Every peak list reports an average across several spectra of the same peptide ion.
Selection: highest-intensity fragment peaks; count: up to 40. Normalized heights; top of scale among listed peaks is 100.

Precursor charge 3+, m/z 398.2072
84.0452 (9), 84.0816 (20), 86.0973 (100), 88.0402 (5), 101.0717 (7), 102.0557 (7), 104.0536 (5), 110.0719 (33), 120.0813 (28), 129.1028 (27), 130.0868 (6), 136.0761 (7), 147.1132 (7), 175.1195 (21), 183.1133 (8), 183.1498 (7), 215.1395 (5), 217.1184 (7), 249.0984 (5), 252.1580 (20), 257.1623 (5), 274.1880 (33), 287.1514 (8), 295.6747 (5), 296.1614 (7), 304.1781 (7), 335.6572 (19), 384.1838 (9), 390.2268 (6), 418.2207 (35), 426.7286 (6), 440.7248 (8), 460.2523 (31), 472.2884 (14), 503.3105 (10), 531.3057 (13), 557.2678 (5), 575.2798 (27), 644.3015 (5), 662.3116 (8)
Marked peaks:
175.1195  y1 +R
274.1880  y2 +V
460.2523  y4 +GE
575.2798  y5 +D
662.3116  y6 +S
304.1781  b2 +FR
418.2207  b3 +N
531.3057  b4 +L
257.1623  y2-NH3
557.2678  y5-H2O
644.3015  y6-H2O
287.1514  b2-NH3
390.2268  a3
503.3105  a4
84.0452  Imm-E-H2O
86.0973  Imm-L/I
88.0402  Imm-D
102.0557  Imm-E
120.0813  Imm-F
Putative peptide: FRNLSDGEVR (99%)
Modified residues: none; Molecular formula: C50H81N17O17; Intensity explained: 61%; Source protein: Regulator of nucleoside diphosphate kinase (rnk, P0AFW4); Residues: 62-71; Protein's organism: Escherichia coli

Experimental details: Sample species: Escherichia coli. Fragmentation by HCD.